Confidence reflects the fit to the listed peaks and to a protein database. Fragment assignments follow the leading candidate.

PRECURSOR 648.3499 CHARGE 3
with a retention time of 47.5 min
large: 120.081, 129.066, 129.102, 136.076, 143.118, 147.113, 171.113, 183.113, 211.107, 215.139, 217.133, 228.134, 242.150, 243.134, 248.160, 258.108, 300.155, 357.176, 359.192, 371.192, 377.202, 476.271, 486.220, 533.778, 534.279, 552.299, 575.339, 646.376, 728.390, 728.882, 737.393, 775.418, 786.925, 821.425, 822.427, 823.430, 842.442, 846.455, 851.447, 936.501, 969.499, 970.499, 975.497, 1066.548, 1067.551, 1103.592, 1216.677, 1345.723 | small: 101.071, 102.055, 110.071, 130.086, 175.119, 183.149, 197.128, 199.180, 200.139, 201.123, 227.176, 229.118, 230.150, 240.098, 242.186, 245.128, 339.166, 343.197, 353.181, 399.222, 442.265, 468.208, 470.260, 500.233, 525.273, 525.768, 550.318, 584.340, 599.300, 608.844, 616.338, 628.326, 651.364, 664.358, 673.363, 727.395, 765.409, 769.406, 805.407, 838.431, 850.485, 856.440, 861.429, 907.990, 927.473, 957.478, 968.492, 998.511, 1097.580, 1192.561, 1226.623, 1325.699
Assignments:
* 147.113 = y1
* 248.160 = y2
* 377.202 = y3
* 476.271 = y4
* 575.339 = y5
* 646.376 = y6
* 775.418 = y7
* 846.455 = y8
* 975.497 = y9
* 1103.592 = y10
* 552.299 = y10^2
* 1216.677 = y11
* 608.844 = y11^2
* 1345.723 = y12
* 673.363 = y12^2
* 737.393 = y13^2
* 786.925 = y14^2
* 851.447 = y15^2
* 907.990 = y16^2
* 936.501 = y17^2
* 129.066 = b2
* 242.150 = b3
* 371.192 = b4
* 470.260 = b5
* 1097.580 = b10
* 129.102 = y1-H2O
* 130.086 = y1-NH3
* 230.150 = y2-H2O
* 359.192 = y3-H2O
* 957.478 = y9-H2O
* 664.358 = y12-H2O^2
* 728.390 = y13-H2O^2
* 728.882 = y13-NH3^2
* 842.442 = y15-H2O^2
* 353.181 = b4-H2O
* 822.427 = b8-H2O
* 101.071 = a2
* 343.197 = a4
* 442.265 = a5
* 143.118 = int. GI-CO
* 171.113 = int. GI
* 200.139 = int. VQ-CO
* 201.123 = int. EV-CO
* 211.107 = int. EV-H2O
* 215.139 = int. IE-CO
* 228.134 = int. VQ
* 229.118 = int. EV
* 240.098 = int. QE-H2O
* 242.186 = int. IK
* 243.134 = int. IE
* 258.108 = int. QE
* 300.155 = int. GIE
* 339.166 = int. EVQ-H2O
* 357.176 = int. EVQ
* 399.222 = int. GIEV
* 486.220 = int. EVQE
* 102.055 = Imm-E
* 823.430 = b8-H2O+i
First choice: AGIEVQEIKEAEAVVETK
Certainty: high, 99%
Modifications: none
Formula: C84H143N21O31
Cleavages seen: 17 of 17
Residues whose order the peaks leave open: none

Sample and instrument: The specimen is from Homo sapiens. Sample conditions: material: right atrium biopsy; clinical group: mitral valve regurgitation; fraction: 6. The peptides result from digestion with trypsin. Instrument and fragmentation method: Q Exactive, HCD.